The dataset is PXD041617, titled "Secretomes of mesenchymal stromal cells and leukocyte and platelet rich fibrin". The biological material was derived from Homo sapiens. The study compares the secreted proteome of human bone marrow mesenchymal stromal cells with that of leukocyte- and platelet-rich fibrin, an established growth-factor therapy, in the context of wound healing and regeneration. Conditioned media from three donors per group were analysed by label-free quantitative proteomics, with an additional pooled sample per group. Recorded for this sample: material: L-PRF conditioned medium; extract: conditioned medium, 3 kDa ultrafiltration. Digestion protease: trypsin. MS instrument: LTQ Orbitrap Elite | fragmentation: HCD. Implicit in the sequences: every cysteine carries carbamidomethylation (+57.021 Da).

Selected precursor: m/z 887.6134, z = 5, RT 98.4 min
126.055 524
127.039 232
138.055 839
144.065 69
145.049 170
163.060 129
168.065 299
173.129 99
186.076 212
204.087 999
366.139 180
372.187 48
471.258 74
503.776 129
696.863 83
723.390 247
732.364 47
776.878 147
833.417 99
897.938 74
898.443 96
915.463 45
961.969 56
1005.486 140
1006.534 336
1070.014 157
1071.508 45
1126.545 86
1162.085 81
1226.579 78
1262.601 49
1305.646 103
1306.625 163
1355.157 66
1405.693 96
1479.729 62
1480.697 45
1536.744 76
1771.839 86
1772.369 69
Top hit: unassigned